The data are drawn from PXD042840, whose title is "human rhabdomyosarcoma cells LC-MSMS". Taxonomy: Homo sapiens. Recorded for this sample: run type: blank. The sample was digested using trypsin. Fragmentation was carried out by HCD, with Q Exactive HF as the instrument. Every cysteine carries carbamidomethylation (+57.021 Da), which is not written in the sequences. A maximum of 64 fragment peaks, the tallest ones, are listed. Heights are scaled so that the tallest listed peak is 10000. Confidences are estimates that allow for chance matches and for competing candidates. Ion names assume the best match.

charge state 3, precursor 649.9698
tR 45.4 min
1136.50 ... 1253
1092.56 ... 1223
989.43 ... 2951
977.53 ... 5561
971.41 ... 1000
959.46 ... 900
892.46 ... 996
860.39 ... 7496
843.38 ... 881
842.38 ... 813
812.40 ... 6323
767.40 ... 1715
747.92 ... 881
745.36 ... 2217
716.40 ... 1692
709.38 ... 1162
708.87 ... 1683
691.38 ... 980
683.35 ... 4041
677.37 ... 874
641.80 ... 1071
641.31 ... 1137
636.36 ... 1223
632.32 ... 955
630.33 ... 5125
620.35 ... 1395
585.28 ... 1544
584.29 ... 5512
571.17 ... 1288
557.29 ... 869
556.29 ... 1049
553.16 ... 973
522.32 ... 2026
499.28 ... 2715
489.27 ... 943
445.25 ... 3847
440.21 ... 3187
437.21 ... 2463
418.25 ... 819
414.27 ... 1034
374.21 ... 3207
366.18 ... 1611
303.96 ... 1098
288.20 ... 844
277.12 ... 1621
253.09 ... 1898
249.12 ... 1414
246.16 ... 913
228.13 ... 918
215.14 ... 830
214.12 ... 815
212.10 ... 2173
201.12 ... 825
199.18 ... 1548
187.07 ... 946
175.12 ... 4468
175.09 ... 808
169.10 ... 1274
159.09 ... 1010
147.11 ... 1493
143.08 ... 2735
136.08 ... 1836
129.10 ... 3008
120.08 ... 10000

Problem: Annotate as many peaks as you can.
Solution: 175.12 (y1), 246.16 (y2), 374.21 (y4), 445.25 (y5), 630.33 (y7), 745.36 (y8), 860.39 (y9), 989.43 (y10), 1136.50 (y11), 253.09 (b2), 366.18 (b3), 437.21 (b4), 584.29 (b5), 683.35 (b6), 812.40 (b7), 959.46 (b8), 842.38 (y9-H2O), 971.41 (y10-H2O), 143.08 (int(AA)), 249.12 (int(EF-CO)), 277.12 (int(EF)), 120.08 (imm(F))

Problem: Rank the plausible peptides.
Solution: HDIAFVEFEN(+0.98)DGQAGAAR
Probability correct: 0.99

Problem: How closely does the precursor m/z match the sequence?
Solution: Computed m/z 649.9659, giving +6.0 ppm error.